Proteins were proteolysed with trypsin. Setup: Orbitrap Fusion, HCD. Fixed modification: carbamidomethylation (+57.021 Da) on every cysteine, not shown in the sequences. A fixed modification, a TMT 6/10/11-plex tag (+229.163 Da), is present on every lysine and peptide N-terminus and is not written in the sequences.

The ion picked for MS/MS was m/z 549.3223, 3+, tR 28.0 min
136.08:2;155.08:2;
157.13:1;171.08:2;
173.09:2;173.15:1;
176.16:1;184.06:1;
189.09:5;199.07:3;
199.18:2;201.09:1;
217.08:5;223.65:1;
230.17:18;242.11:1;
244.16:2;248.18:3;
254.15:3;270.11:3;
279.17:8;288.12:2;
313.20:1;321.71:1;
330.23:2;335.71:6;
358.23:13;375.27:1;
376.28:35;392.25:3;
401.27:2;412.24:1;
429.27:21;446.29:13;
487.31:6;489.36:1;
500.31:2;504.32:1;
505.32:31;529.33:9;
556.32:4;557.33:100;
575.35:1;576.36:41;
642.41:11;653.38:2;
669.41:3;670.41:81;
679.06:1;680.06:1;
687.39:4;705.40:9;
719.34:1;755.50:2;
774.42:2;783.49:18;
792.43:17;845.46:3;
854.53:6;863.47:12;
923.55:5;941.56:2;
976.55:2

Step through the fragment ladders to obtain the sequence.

The 3+ precursor ion, m/z 549.3223, has neutral mass 1644.945 Da.

Take water plus a proton (19.018) as the start and read the y series from the C-terminus:
y1 376.28: +357.26 = K(+229.16)
y2 505.32: +129.04 = E
y3 576.36: +71.04 = A
y4 705.40: +129.04 = E
y5 792.43: +87.03 = S
y6 863.47: +71.04 = A
y7 976.55: +113.08 = L/I
From the last y ion up to MH+: 669.40 = a stretch that the mass alone does not identify

b series | from N-terminus | start H+ (1.007):
b1 358.23: +357.22 = Q with the terminal +229.16
b2 429.27: +71.04 = A
b3 557.33: +128.06 = Q
b4 670.41: +113.08 = L/I
b5 783.49: +113.08 = L/I
b6 854.53: +71.04 = A
b7 941.56: +87.03 = S

For the matched peptide, QAQILASEAEK, the calculated mass is 1644.945 Da. The ladders do not distinguish L from I.

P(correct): 99%
Fragment annotation: {"internal EA-CO": 173.09, "internal SE-CO": 189.09, "internal SE-H2O": 199.07, "internal EA": 201.09, "internal SE": 217.08, "whole tag": 230.17, "y(2)-H2O^2+": 244.16, "internal ASE-H2O": 270.11, "internal ASE": 288.12, "a(1)": 330.23, "b(1)": 358.23, "y(1)": 376.28, "a(2)": 401.27, "b(2)-NH3": 412.24, "b(2)": 429.27, "y(2)-H2O": 487.31, "y(2)": 505.32, "a(3)": 529.33, "b(3)": 557.33, "y(3)": 576.36, "a(4)": 642.41, "b(4)-NH3": 653.38, "b(4)": 670.41, "y(4)-H2O": 687.39, "y(4)": 705.40, "a(5)": 755.50, "y(5)-H2O": 774.42, "b(5)": 783.49, "y(5)": 792.43, "y(6)-H2O": 845.46, "b(6)": 854.53, "y(6)": 863.47, "b(7)-H2O": 923.55, "b(7)": 941.56, "y(7)": 976.55}